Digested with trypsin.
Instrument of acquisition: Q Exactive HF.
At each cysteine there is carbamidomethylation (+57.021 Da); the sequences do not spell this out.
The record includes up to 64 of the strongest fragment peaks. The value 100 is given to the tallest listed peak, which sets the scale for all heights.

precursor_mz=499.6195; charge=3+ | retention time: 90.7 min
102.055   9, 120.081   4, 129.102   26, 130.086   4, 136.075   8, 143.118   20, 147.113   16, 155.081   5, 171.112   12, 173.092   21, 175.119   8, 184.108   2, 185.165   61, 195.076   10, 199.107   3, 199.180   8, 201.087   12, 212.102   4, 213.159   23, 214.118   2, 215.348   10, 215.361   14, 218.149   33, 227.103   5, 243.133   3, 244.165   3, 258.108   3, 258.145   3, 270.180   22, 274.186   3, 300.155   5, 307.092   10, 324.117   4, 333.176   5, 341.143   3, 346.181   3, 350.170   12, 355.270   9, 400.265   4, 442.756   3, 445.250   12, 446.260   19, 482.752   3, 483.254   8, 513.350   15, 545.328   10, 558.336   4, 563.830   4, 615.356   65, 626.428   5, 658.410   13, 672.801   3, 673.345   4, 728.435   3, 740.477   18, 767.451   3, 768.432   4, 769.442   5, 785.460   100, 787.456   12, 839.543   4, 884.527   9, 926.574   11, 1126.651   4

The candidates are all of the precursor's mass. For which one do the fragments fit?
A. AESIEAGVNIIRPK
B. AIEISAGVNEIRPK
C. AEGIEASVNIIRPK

Which one? C, AEGIEASVNIIRPK.

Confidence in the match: high
Ions assigned: imm E 102.06; y(1)-H2O 129.10; y(1)-NH3 130.09; y(1) 147.11; a(2) 173.09; b(2) 201.09; y(2) 244.17; b(3) 258.11; y(3) 400.27; y(4) 513.35; y(10)++ 563.83; y(5) 626.43; y(6) 740.48; y(7) 839.54; y(8) 926.57; y(10) 1126.65
Probable second peptide in the scan: IVGIGIVNGR, 2+, precursor 499.31. Ions: y(1) 175.12; b(2) 213.16; b(3) 270.18; y(3) 346.18; y(4) 445.25; y(5) 558.34; y(6) 615.36; y(7) 728.44; y(8) 785.46; y(9) 884.53